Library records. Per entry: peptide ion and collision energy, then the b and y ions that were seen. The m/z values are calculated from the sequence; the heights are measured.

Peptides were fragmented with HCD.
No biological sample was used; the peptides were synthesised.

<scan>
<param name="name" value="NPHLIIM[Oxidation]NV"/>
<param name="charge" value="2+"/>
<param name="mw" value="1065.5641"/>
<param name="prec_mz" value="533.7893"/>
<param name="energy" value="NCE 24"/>
<mz>118.086 232.129 379.165 418.228 462.246 475.250 492.249 575.330 688.414 835.449 949.492</mz>
<intensity>0.195 0.693 0.397 0.661 0.165 0.374 0.199 0.514 0.803 1.000 0.407</intensity>
<label>"y1" "y2" "y3" "b7++" "b4" "b8++" "y4" "b5" "b6" "b7" "b8"</label>
</scan>

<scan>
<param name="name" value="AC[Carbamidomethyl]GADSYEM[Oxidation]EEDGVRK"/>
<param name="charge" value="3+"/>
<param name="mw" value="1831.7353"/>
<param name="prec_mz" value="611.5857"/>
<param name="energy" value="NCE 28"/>
<mz>147.113 230.156 232.075 287.669 289.096 303.214 352.190 360.134 416.712 459.304 475.161 490.229 554.751 574.331 636.282 679.798 703.373 737.312 772.830 801.341 832.416 854.299 881.356 979.451 1108.494 1271.557 1358.589</mz>
<intensity>0.011 0.020 0.192 0.005 0.085 0.035 0.003 0.018 0.005 0.116 0.011 0.033 0.037 0.060 0.060 0.166 0.057 0.189 0.111 1.000 0.064 0.010 0.060 0.060 0.064 0.020 0.011</intensity>
<label>"y1" "y4++" "b2" "y5++" "b3" "y2" "y6++" "b4" "y7++" "y4" "b5" "y8++" "y9++" "y5" "y10++" "y11++" "y6" "y12++" "y13++" "y14++" "y7" "b8" "y15++" "y8" "y9" "y10" "y11"</label>
</scan>

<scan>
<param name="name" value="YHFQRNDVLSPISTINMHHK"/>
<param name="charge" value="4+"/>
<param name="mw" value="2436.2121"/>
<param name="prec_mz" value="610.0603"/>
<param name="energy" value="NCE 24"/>
<mz>147.113 284.172 301.130 390.203 421.231 481.217 484.243 530.752 552.271 569.294 587.294 589.311 591.309 630.810 632.827 664.014 666.314 689.369 713.037 735.878 779.394 779.398 880.446 967.478</mz>
<intensity>0.213 0.081 0.316 0.048 0.066 0.130 0.155 0.166 0.091 0.233 0.123 0.289 1.000 0.354 0.111 0.084 0.281 0.114 0.631 0.107 0.143 0.143 0.124 0.117</intensity>
<label>"y1" "y2" "b2" "y6++" "y3" "b7++" "y8++" "b8++" "y4" "y15+++" "b9++" "y10++" "b15+++" "b10++" "y11++" "y17+++" "y5" "y12++" "y18+++" "b12++" "b13++" "y6" "y7" "y8"</label>
</scan>

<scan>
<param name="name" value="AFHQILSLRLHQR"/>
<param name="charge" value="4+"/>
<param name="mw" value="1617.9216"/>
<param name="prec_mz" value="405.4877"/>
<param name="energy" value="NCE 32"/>
<mz>175.119 219.113 303.178 303.851 355.214 356.172 411.756 440.236 455.272 467.613 484.230 511.815 516.635 553.320 568.357 597.314 632.386 700.915</mz>
<intensity>0.166 0.007 0.056 0.019 0.024 0.130 0.087 0.060 1.000 0.148 0.201 0.403 0.022 0.111 0.152 0.104 0.388 0.009</intensity>
<label>"y1" "b2" "y2" "y7+++" "y5++" "b3" "y6++" "y3" "y7++" "y11+++" "b4" "y8++" "y12+++" "y4" "y9++" "b5" "y10++" "y11++"</label>
</scan>

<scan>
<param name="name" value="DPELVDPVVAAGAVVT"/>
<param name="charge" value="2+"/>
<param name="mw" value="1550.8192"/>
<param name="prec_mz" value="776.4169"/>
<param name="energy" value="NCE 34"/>
<mz>120.066 213.087 219.134 318.202 342.130 455.214 554.282 669.309 766.362 865.430 964.499 1035.536 1106.573 1163.594 1234.631 1333.700</mz>
<intensity>0.080 0.226 0.416 0.017 0.904 0.627 1.000 0.427 0.167 0.922 0.786 0.380 0.088 0.164 0.182 0.032</intensity>
<label>"y1" "b2" "y2" "y3" "b3" "b4" "b5" "b6" "b7" "b8" "b9" "b10" "b11" "b12" "b13" "b14"</label>
</scan>

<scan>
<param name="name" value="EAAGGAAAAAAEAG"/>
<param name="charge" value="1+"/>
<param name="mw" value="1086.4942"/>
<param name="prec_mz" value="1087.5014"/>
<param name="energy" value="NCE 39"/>
<mz>147.076 201.087 272.124 329.146 386.167 457.204 528.241 599.278 670.315 741.353</mz>
<intensity>0.095 0.787 1.000 0.100 0.298 0.667 0.778 0.535 0.246 0.082</intensity>
<label>"y2" "b2" "b3" "b4" "b5" "b6" "b7" "b8" "b9" "b10"</label>
</scan>

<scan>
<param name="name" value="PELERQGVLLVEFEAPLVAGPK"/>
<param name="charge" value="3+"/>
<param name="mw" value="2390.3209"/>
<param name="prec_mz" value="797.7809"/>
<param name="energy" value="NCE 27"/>
<mz>147.113 227.103 301.187 340.187 341.218 372.224 441.258 455.243 511.785 568.327 617.861 681.429 682.383 752.466 755.917 820.438 881.509 909.479 1022.563 1028.578 1135.647 1157.620 1234.715 1256.688 1363.758</mz>
<intensity>0.070 0.155 0.089 0.076 0.121 0.145 0.116 0.348 1.000 0.921 0.514 0.826 0.693 0.582 0.116 0.264 0.433 0.179 0.292 0.688 0.290 0.679 0.119 0.143 0.145</intensity>
<label>"y1" "b2" "y3" "b3" "y7++" "y4" "y9++" "b8++" "b9++" "b10++" "b11++" "y7" "b12++" "y8" "b13++" "b14++" "y9" "b8" "b9" "y10" "b10" "y11" "b11" "y12" "b12"</label>
</scan>

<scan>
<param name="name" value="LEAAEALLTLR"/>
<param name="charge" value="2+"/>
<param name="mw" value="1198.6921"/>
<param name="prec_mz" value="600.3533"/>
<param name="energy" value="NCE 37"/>
<mz>175.119 243.134 288.203 314.171 385.208 389.251 502.335 514.251 585.288 615.419 686.456 815.499 886.536 957.573 1086.615</mz>
<intensity>0.167 0.730 0.058 0.282 0.062 0.148 0.237 0.011 0.018 0.276 0.546 0.495 0.441 1.000 0.173</intensity>
<label>"y1" "b2" "y2" "b3" "b4" "y3" "y4" "b5" "b6" "y5" "y6" "y7" "y8" "y9" "y10"</label>
</scan>

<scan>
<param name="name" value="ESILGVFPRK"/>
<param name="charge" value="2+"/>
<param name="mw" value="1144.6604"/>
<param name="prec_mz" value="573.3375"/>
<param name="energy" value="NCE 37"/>
<mz>147.113 217.082 303.214 323.705 330.166 352.216 400.267 408.758 443.250 465.300 500.285 508.816 547.335 646.404 703.425 816.509 929.593 999.562 1016.625</mz>
<intensity>0.008 0.213 0.013 0.009 0.089 0.044 0.148 0.058 0.004 0.005 0.007 0.006 0.267 0.136 1.000 0.517 0.051 0.004 0.013</intensity>
<label>"y1" "b2" "y2" "y5++" "b3" "y6++" "y3" "y7++" "b4" "y8++" "b9++" "y9++" "y4" "y5" "y6" "y7" "y8" "b9" "y9"</label>
</scan>

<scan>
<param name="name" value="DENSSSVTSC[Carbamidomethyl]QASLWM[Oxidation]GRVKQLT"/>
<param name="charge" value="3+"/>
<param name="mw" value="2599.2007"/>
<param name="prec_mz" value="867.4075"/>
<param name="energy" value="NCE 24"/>
<mz>120.066 245.077 359.120 446.152 533.184 667.866 703.385 767.414 847.429 890.945 941.469 991.003 1034.519 1078.035 1121.551 1178.573</mz>
<intensity>0.066 0.306 0.181 0.133 0.058 0.089 0.075 0.079 0.226 0.319 1.000 0.389 0.690 0.587 0.317 0.244</intensity>
<label>"y1" "b2" "b3" "b4" "b5" "y11++" "y12++" "y13++" "y14++" "y15++" "y16++" "y17++" "y18++" "y19++" "y20++" "y21++"</label>
</scan>

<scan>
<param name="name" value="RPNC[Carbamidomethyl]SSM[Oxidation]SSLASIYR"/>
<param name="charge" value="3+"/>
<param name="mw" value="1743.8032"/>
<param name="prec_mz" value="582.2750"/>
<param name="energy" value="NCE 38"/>
<mz>175.119 254.161 338.182 368.204 425.171 451.266 528.235 538.298 609.336 615.267 702.299 722.420 809.452 849.334 896.484 936.366 1023.398</mz>
<intensity>0.593 0.162 0.150 0.094 0.057 0.106 0.155 0.591 1.000 0.220 0.338 0.445 0.184 0.079 0.319 0.041 0.144</intensity>
<label>"y1" "b2" "y2" "b3" "b7++" "y3" "b4" "y4" "y5" "b5" "b6" "y6" "y7" "b7" "y8" "b8" "b9"</label>
</scan>

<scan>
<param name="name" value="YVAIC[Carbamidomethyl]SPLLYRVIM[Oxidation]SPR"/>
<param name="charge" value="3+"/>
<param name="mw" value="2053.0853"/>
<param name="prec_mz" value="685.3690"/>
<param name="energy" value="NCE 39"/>
<mz>175.119 263.139 272.172 334.176 359.204 506.239 519.282 575.824 619.323 632.366 680.892 724.408 804.423 860.966 896.484 946.018</mz>
<intensity>0.173 1.000 0.188 0.358 0.102 0.017 0.015 0.029 0.021 0.036 0.103 0.131 0.294 0.109 0.208 0.022</intensity>
<label>"y1" "b2" "y2" "b3" "y3" "y4" "y8++" "y9++" "y5" "y10++" "y11++" "y12++" "y13++" "y14++" "y15++" "y16++"</label>
</scan>

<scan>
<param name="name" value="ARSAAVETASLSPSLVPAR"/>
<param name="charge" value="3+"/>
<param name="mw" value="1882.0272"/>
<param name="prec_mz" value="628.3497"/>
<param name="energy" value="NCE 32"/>
<mz>175.119 343.209 370.227 393.709 413.743 442.277 457.252 472.743 555.361 556.320 572.801 642.393 685.363 739.446 786.410 826.478 828.452 857.448 939.562 944.480 1026.594 1057.564 1144.596</mz>
<intensity>0.091 0.253 0.297 0.112 0.065 0.140 0.079 0.079 0.129 0.138 0.056 0.198 0.231 1.000 0.092 0.472 0.042 0.132 0.069 0.215 0.076 0.086 0.119</intensity>
<label>"y1" "y3" "y7++" "b8++" "y8++" "y4" "b5" "b10++" "y5" "b6" "b12++" "y6" "b7" "y7" "b8" "y8" "y17++" "b9" "y9" "b10" "y10" "b11" "b12"</label>
</scan>